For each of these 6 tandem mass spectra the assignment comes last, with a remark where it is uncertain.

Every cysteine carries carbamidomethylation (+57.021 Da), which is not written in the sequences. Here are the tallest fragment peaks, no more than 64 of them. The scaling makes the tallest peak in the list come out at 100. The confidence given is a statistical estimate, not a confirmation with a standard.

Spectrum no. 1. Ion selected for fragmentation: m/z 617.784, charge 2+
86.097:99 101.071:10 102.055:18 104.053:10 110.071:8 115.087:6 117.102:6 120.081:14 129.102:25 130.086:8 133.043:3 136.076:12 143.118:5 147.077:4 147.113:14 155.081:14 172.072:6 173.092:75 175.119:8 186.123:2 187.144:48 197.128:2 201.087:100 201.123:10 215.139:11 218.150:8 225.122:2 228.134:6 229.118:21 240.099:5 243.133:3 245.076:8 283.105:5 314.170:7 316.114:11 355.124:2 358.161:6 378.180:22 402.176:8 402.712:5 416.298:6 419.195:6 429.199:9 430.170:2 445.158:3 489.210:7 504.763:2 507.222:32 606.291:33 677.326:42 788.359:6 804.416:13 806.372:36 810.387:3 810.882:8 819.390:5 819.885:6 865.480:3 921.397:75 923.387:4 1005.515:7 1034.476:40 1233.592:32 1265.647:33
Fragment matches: immonium L/I at 86.097 | immonium E at 102.055 | y1-H2O at 129.102 | y1-NH3 at 130.086 | immonium C(cam) at 133.043 | y1 at 147.113 | a2 at 173.092 | b2 at 201.087 | y2-NH3 at 201.123 | int. EI-CO at 215.139 | y2 at 218.150 | int. EI-H2O at 225.122 | int. ID at 229.118 | int. EI at 243.133 | int. DE at 245.076 | b3 at 314.170 | int. DEA at 316.114 | int. EID at 358.161 | y3 at 378.180 | b4 at 429.199 | y4-H2O at 489.210 | y4 at 507.222 | y5 at 606.291 | y6 at 677.326 | y7-H2O at 788.359 | y7 at 806.372 | y8 at 921.397 | y9 at 1034.476
First choice: AEIDEAVECAK
Conf.: 99%
Modifications: only the fixed ones
Monoisotopic mass: 1233.5547 Da
Protein: Pyruvate dehydrogenase E1 component subunit alpha (NEMVEDRAFT_v1g233533, A7SRY1)

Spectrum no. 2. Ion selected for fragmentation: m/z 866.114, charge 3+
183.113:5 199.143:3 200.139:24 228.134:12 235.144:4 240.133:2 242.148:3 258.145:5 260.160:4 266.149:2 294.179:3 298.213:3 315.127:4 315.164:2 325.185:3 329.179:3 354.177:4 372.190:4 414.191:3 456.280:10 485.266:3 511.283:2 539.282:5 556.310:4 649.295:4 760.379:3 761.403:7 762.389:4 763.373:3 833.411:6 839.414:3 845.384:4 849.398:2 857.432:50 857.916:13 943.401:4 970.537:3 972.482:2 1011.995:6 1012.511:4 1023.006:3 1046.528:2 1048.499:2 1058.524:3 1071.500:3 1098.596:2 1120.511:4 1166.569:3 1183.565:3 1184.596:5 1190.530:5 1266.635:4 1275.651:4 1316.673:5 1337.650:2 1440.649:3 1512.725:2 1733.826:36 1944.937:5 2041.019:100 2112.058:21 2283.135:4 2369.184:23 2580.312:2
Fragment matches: a2 at 200.139 | b2 at 228.134 | int. ISG-H2O at 240.133 | int. GLA at 242.148 | int. ISG at 258.145 | int. APP at 266.149 | b3 at 315.164 | int. SGLA at 329.179 | b4-H2O at 354.177 | b4 at 372.190 | b5 at 485.266 | b6-NH3 at 539.282 | b6 at 556.310 | y7 at 760.379 | y8-H2O at 839.414 | y8 at 857.432 | y9 at 970.537 | y18++ at 972.482 | y19-H2O++ at 1011.995 | y19-NH3++ at 1012.511 | y10 at 1098.596 | b23-NH3++ at 1166.569 | y19 at 2041.019 | y20 at 2112.058 | y23 at 2369.184
First choice: NISGLAPPASTTSWDKLPPATDQTK
Conf.: 90%
Modifications: none
Monoisotopic mass: 2595.3180 Da
Protein: DZIP3-like HEPN domain-containing protein (NEMVEDRAFT_v1g248040, A7SY36)

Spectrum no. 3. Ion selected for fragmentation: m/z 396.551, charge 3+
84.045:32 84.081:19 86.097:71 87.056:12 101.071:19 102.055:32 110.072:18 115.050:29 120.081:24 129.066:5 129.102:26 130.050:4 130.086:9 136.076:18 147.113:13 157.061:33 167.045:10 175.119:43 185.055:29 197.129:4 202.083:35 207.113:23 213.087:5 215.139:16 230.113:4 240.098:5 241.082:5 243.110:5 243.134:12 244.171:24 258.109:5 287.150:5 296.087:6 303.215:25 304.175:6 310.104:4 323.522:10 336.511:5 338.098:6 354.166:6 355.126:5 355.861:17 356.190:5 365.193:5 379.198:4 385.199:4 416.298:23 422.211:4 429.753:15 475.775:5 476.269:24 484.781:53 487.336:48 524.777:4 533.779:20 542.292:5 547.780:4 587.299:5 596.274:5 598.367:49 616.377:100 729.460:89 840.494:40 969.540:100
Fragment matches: immonium E-H2O at 84.045 | immonium K-NH3 at 84.081 | immonium L/I at 86.097 | immonium N at 87.056 | immonium Q at 101.071 | immonium E at 102.055 | y1 at 175.119 | b2-NH3 at 185.055 | b2 at 202.083 | int. EI-CO at 215.139 | int. QE-CO at 230.113 | int. QE-H2O at 240.098 | int. NQ at 243.110 | int. EI at 243.134 | y4++ at 244.171 | int. QE at 258.109 | y2 at 303.215 | y3 at 416.298 | y7++ at 429.753 | y8-H2O++ at 484.781 | y4 at 487.336 | y9-NH3++ at 542.292 | y5-H2O at 598.367 | y5 at 616.377 | y6 at 729.460 | y7-H2O at 840.494 | y8-NH3 at 969.540
First choice: SNQEIEAIKR
Conf.: 99%
Modifications: none
Monoisotopic mass: 1186.6306 Da
Protein: Annexin (NEMVEDRAFT_v1g195888, A7T6G0)

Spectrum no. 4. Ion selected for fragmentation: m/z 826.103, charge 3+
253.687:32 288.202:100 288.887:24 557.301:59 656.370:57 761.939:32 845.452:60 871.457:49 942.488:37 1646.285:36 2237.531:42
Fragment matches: y2 at 288.202 | y5 at 557.301 | y6 at 656.370 | y9 at 871.457 | y10 at 942.488
First choice: GYGLAMMVEVLSGILAGSAVGPDIR
Conf.: 60%

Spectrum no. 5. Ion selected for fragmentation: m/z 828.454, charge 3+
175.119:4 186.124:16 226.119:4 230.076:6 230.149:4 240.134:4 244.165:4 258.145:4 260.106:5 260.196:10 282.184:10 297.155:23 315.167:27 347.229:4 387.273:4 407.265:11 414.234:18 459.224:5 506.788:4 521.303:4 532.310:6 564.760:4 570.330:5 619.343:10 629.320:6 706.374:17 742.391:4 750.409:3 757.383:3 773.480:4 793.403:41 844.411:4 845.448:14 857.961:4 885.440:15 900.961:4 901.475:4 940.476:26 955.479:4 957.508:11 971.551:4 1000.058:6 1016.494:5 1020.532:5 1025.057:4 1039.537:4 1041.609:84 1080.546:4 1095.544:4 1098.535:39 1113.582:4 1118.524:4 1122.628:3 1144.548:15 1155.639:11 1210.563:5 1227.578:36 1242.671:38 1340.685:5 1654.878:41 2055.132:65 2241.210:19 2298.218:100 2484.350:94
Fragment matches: b2 at 186.124 | b3-NH3 at 226.119 | int. GSL-H2O at 240.134 | int. GSL at 258.145 | y2 at 260.196 | int. GGSL at 315.167 | y3 at 407.265 | b10++ at 506.788 | y4 at 570.330 | b18++ at 900.961 | b19++ at 957.508 | y19 at 2055.132 | y20 at 2241.210 | y21 at 2298.218
First choice: GKGWGGSLLRPEATGYGLLYFIK
Conf.: 90%
Modifications: none
Monoisotopic mass: 2482.3373 Da
Protein: Glutamate dehydrogenase (NEMVEDRAFT_v1g169502, A7SE06)

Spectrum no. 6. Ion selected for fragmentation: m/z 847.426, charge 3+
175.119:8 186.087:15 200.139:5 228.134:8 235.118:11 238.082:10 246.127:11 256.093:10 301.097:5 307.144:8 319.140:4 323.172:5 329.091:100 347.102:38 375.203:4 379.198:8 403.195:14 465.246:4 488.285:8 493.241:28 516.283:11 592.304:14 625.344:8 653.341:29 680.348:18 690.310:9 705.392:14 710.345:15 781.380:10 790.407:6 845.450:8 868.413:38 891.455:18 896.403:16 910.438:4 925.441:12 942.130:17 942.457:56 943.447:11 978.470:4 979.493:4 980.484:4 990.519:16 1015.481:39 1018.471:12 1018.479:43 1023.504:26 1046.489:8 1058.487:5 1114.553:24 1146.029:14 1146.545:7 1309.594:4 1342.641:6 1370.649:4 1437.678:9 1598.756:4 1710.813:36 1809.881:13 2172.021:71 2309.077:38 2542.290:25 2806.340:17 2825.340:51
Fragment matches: y2 at 307.144 | a4 at 465.246 | b4 at 493.241 | b5 at 592.304 | b6 at 705.392 | b8 at 891.455 | b19++ at 979.493 | b9 at 990.519 | y8 at 1018.479 | y11 at 1309.594
First choice: (ac)-AELHVIGEVIGASGFPSHNLYCK
Conf.: 90%
Modifications: acetylation on the N-terminus
Monoisotopic mass: 2539.2529 Da
Protein: B9 domain-containing protein 2 (NEMVEDRAFT_v1g199937, A7RP12)

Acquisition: Source species: Nematostella vectensis. Proteins were digested with trypsin. Instrument: Q Exactive. Note that fragments of known charge are reported as if singly charged.